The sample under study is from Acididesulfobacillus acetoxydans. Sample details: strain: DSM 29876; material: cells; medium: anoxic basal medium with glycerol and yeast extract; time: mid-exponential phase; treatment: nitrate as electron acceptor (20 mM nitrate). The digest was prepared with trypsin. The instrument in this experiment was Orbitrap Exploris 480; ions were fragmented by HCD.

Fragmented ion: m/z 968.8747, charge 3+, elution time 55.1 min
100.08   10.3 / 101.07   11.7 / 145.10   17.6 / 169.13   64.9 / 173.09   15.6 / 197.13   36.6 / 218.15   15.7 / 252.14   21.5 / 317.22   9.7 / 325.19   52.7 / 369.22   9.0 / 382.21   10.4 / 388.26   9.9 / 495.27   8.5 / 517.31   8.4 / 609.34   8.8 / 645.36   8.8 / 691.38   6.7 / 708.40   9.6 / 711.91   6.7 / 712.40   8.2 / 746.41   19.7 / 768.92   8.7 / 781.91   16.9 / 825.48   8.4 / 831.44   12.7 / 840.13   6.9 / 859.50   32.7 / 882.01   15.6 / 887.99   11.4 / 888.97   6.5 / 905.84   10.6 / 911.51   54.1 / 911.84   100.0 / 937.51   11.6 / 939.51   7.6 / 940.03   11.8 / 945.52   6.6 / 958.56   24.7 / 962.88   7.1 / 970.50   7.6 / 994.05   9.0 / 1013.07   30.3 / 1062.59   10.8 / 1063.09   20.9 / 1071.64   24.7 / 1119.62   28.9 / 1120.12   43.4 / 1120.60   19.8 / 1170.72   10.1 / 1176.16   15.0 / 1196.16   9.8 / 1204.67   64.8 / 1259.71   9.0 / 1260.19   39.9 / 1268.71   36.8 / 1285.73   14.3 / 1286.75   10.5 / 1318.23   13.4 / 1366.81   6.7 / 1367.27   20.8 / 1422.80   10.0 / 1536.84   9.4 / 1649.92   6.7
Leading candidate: ATPVQGLNVFDILNHDVLVLTQEAVAK
P(correct): 99%
Not ruled out: nothing close
Mods: none
Calculated mass: 2903.5757 Da
Precursor error: +9.2 ppm
Explained intensity: 82%
Bond coverage: 24 of 26
Source protein: Large ribosomal subunit protein uL4 (rplD, A0A8S0WEH9)
Protein positions: 175-201
Order not fixed by the main ion series: A1-T2, A26-K27
Peaks accounted for:
| m/z | ion |
|---|---|
| 101.07 | immonium Q |
| 145.10 | a2 |
| 169.13 | internal PV-CO |
| 173.09 | b2 |
| 197.13 | internal PV |
| 218.15 | y2 |
| 252.14 | b3-H2O |
| 317.22 | y3 |
| 325.19 | internal PVQ |
| 369.22 | b4 |
| 382.21 | internal PVQG |
| 388.26 | y4 |
| 517.31 | y5 |
| 609.34 | internal PVQGLN |
| 645.36 | y6 |
| 711.91 | y13^2 |
| 746.41 | y7 |
| 768.92 | y14^2 |
| 825.48 | y15^2 |
| 859.50 | y8 |
| 882.01 | y16^2 |
| 911.51 | y25^3 |
| 911.84 | y25^3 iso1 |
| 939.51 | y17^2 |
| 958.56 | y9 |
| 962.88 | parent-H2O^3 |
| 1013.07 | y18^2 |
| 1062.59 | y19^2 |
| 1063.09 | y19^2 iso1 |
| 1071.64 | y10 |
| 1119.62 | y20^2 |
| 1120.12 | y20^2 iso1 |
| 1170.72 | y11 |
| 1176.16 | y21^2 |
| 1196.16 | y22-NH3^2 |
| 1204.67 | y22^2 |
| 1259.71 | y23-H2O^2 |
| 1260.19 | y23-NH3^2 |
| 1268.71 | y23^2 |
| 1285.73 | y12 |
| 1318.23 | y24^2 |
| 1422.80 | y13 |
| 1536.84 | y14 |
| 1649.92 | y15 |